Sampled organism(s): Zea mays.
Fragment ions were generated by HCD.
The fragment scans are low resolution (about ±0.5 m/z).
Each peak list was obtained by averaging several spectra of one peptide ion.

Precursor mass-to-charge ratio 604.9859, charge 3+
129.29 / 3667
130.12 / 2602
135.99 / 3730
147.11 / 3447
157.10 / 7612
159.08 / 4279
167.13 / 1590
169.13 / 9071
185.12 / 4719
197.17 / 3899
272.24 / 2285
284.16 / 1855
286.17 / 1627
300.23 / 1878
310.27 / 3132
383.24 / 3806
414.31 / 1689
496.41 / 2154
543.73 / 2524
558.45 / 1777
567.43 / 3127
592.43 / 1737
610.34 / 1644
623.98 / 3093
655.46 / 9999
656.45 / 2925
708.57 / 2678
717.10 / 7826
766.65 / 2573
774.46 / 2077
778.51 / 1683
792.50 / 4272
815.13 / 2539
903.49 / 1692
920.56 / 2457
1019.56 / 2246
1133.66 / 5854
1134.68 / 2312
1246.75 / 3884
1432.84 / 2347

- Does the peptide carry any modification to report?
  No reportable modification.

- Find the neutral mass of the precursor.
  Mass (neutral) 1811.936 Da, computed as (m/z − 1.00728) × 3.

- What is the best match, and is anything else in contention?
  PSPVWLNVQHPTFYK (99%)

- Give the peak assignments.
  - imm. Y, 135.99
- y1, 147.11
- a2, 157.10
- imm. W, 159.08
- b2-H2O, 167.13
- b2, 185.12
- b5^2, 284.16
- y2, 310.27
- y13^3, 543.73
- y4, 558.45
- y9^2 or b5, 567.43
- y10^2, 623.98
- y5, 655.46
- y5 iso1, 656.45
- y11^2, 717.10
- y12^2, 766.65
- y6-H2O, 774.46
- y6, 792.50
- y13^2, 815.13
- y7-NH3, 903.49
- y7, 920.56
- y8, 1019.56
- y9, 1133.66
- y9 iso1, 1134.68
- y10, 1246.75
- y11, 1432.84

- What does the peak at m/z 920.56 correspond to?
  The peak at m/z 920.56 is assigned to y7, which represents the last 7 residues (QHPTFYK), charge 1+.